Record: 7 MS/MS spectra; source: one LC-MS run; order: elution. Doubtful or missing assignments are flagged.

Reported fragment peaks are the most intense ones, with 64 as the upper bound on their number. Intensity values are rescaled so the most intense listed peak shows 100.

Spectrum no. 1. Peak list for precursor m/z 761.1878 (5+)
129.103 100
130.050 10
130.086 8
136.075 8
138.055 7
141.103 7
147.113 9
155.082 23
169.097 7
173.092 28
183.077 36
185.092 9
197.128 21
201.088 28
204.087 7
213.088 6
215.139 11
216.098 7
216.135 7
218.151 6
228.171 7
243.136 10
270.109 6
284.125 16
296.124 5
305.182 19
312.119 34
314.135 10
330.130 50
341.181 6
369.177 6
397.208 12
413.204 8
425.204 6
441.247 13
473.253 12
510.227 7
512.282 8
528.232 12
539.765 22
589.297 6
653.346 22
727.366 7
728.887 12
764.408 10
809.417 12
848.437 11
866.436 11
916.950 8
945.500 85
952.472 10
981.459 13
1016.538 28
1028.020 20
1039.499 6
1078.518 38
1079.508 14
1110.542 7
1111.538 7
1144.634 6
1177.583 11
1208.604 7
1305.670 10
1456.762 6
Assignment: EAEIPPERETVGPDVKPSEVDAPAGSKAPSGANTISAK (90%)
Chemical formula: C162H265N45O60
Precursor error: -1.1 ppm
Backbone bonds with an ion: 12 of 37
Neutral mass: 3800.903 Da
Identified fragments:
129.103	y1-H2O
130.086	y1-NH3
141.103	int(AP-CO)
147.113	y1
155.082	int(GP)
169.097	int(AP)
173.092	a2
183.077	b2-H2O
185.092	int(PS)
197.128	int(TI-H2O)
201.088	b2
213.088	int(PD)
215.139	int(TI)
216.098	int(NT)
216.135	int(SK)
218.151	y2
228.171	int(VK)
243.136	int(EI)
270.109	int(GPD)
284.125	int(DAP)
296.124	int(PSE-H2O)
305.182	y3
312.119	b3-H2O
314.135	int(PSE)
330.130	b3
369.177	int(VGPD)
413.204	int(PSEV)
425.204	b4-H2O
441.247	int(PAGSK)
473.253	y10^2+
512.282	int(PAGSKA)
528.232	int(PSEVD)
728.887	y16^2+
764.408	y17^2+
848.437	y9
945.500	y10
1016.538	y11
1028.020	y22^2+
1144.634	y12
1456.762	y16

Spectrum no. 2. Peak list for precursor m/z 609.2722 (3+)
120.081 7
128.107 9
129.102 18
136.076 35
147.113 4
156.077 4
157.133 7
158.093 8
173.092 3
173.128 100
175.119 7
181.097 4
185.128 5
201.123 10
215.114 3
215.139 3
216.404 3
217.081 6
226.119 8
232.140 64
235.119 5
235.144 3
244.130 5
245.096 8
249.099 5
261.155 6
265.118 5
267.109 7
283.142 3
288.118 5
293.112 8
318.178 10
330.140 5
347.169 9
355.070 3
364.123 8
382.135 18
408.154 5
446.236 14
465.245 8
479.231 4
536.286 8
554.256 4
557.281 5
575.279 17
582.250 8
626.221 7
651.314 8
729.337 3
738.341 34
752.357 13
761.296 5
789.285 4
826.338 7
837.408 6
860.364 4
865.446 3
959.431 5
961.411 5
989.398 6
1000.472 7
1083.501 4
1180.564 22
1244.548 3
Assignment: QQATDFNPDASTDPYR (60%) / other (40%)
Neutral mass: 1824.795 Da
Identified fragments:
120.081	imm F
136.076	imm Y
158.093	y1-NH3
175.119	y1
651.314	y5
738.341	y6
Looks chimeric with: LADKEGDTEITDAFGNK, charge 3, m/z 608.63; its peaks: y1 147.113, b2 185.128, y2 261.155, y3 318.178, y4 465.245, y5 536.286, b7 729.337, y7 752.357, y8 865.446, b9 959.431

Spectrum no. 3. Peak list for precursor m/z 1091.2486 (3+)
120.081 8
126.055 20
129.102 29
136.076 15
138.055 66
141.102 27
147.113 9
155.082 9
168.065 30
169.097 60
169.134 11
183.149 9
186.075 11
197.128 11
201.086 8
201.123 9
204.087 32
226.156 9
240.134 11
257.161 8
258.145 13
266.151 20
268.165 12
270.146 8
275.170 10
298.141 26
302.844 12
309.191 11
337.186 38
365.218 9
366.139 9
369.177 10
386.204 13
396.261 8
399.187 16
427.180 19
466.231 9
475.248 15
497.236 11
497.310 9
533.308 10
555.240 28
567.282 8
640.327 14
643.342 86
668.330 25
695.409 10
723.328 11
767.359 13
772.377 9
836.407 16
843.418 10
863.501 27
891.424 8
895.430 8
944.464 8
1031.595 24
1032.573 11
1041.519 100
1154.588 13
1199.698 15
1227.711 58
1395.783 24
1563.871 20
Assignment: KPAVTPTPAPAPVPAPAPAEEQLPTAEPAAEQK (99%)
Chemical formula: C147H235N37O47
Precursor error: +3.2 ppm
Backbone bonds with an ion: 18 of 32
Neutral mass: 3270.724 Da
Identified fragments:
129.102	y1-H2O
147.113	y1
226.156	b2
240.134	int(APA)
257.161	y2-H2O
258.145	y2-NH3
266.151	int(PAP)
268.165	int(PAV)
270.146	int(TPA)
275.170	y2
298.141	int(PAE)
337.186	int(PAPA)
365.218	int(PAPV)
369.177	int(APAE)
386.204	y3-H2O
396.261	b4
399.187	int(PTAE)
427.180	int(PAEE)
466.231	int(PAPAE)
475.248	y4
497.236	int(PAAEQ)
497.310	b5
533.308	int(PAPAPV)
555.240	int(PAEEQ)
643.342	y6
695.409	b7
772.377	y7
843.418	y8
863.501	b9
944.464	y9
1031.595	b11
1041.519	y10
1154.588	y11
1227.711	b13
1395.783	b15
1563.871	b17

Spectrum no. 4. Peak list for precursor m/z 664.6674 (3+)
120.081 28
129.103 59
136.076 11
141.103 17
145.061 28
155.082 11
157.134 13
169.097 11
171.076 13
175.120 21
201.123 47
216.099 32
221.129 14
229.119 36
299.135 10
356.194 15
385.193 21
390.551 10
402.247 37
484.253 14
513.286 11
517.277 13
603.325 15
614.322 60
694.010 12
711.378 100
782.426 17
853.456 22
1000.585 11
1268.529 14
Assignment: SGALTFEKSSMAAPPDNLR (99%)
Chemical formula: C85H138N24O29S
Precursor error: +1.1 ppm
Backbone bonds with an ion: 9 of 18
Neutral mass: 1990.980 Da
Identified fragments:
120.081	imm F
141.103	int(AP-CO)
145.061	b2
169.097	int(AP)
175.120	y1
216.099	b3
356.194	y6^2+
402.247	y3
517.277	y4
614.322	y5
711.378	y6
782.426	y7
853.456	y8

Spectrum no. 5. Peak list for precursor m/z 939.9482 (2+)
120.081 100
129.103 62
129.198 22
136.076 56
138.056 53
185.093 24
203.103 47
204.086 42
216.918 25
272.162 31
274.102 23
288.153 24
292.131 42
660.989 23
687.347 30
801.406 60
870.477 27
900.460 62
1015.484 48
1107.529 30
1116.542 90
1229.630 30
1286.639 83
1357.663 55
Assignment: TESGFAGLTDVNAVNGGNR (90%)
Chemical formula: C77H123N25O30
Precursor error: -2.6 ppm
Backbone bonds with an ion: 8 of 18
Neutral mass: 1877.882 Da
Identified fragments:
120.081	imm F
203.103	a2
272.162	int(GLT)
274.102	int(ESG)
687.347	y7
801.406	y8
900.460	y9
1015.484	y10
1116.542	y11
1229.630	y12
1286.639	y13
1357.663	y14

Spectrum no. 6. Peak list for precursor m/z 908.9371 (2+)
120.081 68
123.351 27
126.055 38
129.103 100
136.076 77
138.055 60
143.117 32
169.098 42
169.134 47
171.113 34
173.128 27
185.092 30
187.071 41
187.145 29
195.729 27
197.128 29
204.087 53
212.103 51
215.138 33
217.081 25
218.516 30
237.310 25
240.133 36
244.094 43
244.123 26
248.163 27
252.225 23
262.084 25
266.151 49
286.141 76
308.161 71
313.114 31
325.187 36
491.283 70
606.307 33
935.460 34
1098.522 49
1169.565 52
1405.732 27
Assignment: VADAGSFAYTDLDGSVTK (90%)
Chemical formula: C79H121N19O30
Precursor error: +3.8 ppm
Backbone bonds with an ion: 8 of 17
Neutral mass: 1815.860 Da
Identified fragments:
120.081	imm F
129.103	y1-H2O
136.076	imm Y
143.117	a2
171.113	b2
244.094	int(DAG)
248.163	y2
286.141	b3
491.283	y5
606.307	y6
935.460	y9
1098.522	y10
1169.565	y11

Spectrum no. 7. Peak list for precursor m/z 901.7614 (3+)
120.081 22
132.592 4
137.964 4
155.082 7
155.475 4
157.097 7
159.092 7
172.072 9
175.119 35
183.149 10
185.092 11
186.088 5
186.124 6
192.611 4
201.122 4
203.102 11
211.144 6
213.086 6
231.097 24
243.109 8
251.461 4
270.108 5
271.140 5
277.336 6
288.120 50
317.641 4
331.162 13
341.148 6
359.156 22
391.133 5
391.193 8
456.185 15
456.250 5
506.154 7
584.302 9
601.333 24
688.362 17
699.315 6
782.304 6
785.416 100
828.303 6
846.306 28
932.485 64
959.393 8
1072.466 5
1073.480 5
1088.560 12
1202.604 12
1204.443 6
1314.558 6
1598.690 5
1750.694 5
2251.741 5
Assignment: TEGAPGWDM[Oxidation]QDLLANGVFPSPLTDR (98%)
Chemical formula: C118H179N31O40S
Precursor error: -0.8 ppm
Backbone bonds with an ion: 11 of 24
Neutral mass: 2702.262 Da
Identified fragments:
120.081	imm F
155.082	int(PG)
157.097	int(GV)
159.092	imm W
172.072	int(NG)
175.119	y1
183.149	int(PL-CO)
185.092	int(PS)
186.088	int(AN)
203.102	a2
211.144	int(PL)
213.086	b2-H2O
231.097	b2
243.109	int(ANG)
270.108	b3-H2O
271.140	int(NGV)
288.120	b3
331.162	a4
341.148	b4-H2O
359.156	b4
391.193	y3
456.185	int(PGWD)
506.154	int(DM[Oxidation]QD)
584.302	y5-NH3
601.333	y5
688.362	y6
699.315	b7
785.416	y7
932.485	y8
1202.604	y11
1598.690	b15-NH3

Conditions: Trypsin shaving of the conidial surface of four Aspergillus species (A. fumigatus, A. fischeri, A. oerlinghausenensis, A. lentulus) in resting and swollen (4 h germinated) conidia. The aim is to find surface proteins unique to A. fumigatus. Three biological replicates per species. The sample: material: conidial surface peptides (trypsin shaving); medium: potato dextrose agar. The protein sample was treated with trypsin for digestion. Measurements were performed with Q Exactive HF as the instrument.